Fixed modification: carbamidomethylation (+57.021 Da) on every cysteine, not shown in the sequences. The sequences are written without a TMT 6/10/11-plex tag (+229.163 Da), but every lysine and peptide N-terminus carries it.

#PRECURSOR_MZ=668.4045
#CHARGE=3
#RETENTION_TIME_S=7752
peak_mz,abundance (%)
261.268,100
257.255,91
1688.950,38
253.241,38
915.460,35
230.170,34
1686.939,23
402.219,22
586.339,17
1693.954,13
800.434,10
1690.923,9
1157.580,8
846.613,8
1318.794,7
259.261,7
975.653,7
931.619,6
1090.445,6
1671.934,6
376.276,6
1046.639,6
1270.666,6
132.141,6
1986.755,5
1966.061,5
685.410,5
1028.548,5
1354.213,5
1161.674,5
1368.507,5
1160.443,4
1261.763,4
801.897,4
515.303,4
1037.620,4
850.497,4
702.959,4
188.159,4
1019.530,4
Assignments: {"y(1)": 376.276, "y(3)": 846.613, "y(4)": 975.653, "y(7)": 1318.794, "b(2)": 402.219, "b(3)": 515.303, "b(4)": 586.339, "b(5)": 685.410, "b(6)": 800.434, "b(7)": 915.460, "b(8)": 1028.548, "b(9)": 1157.580, "b(10)": 1270.666, "y(11)-NH3++": 850.497, "tag ion": 230.170}
Shortlist:
  GDIAVDDIELKK - secure
Matched intensity: 31% | Organism: Mytilus galloprovincialis

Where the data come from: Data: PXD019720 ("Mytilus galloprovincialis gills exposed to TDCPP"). Derived from Mytilus galloprovincialis. Recorded for this sample: run type: fraction series; material: gills; mixed conditions: control, solvent control (acetone) and TDCPP 10 µg/L at 7 and 28 days; extract: high pH reversed-phase peptide fraction; fraction: fraction 4. Proteolysis: trypsin. The data come from LTQ Orbitrap Elite.